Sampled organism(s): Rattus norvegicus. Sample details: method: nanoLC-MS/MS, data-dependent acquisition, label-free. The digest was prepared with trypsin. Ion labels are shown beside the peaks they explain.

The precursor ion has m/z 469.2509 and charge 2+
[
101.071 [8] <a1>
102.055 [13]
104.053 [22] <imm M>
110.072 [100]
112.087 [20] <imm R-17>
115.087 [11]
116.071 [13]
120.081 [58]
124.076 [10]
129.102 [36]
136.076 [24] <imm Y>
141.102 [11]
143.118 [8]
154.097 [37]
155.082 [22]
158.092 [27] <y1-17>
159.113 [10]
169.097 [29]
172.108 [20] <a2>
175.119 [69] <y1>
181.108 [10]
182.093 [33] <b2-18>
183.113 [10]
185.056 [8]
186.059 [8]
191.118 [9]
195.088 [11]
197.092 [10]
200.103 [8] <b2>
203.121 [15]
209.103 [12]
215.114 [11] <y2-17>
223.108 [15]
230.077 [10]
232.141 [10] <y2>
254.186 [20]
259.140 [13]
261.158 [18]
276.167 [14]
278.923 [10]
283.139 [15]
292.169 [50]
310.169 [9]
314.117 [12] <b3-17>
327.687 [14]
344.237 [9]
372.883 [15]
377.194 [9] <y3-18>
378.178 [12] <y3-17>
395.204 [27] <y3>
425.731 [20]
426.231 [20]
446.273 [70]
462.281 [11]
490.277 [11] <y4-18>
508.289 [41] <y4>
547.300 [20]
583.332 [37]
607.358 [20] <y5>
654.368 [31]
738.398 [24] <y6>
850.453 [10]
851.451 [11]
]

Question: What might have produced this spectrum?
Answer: QAMVLYGR, 99%

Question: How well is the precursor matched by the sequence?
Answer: That is an error of +2.3 ppm, since the calculated m/z is 469.2498.

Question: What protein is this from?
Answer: Lipocalin/cytosolic fatty-acid binding domain-containing protein (Mup5, A0A8I6AJN1), residues 162 to 169 (shared; other genes: 3).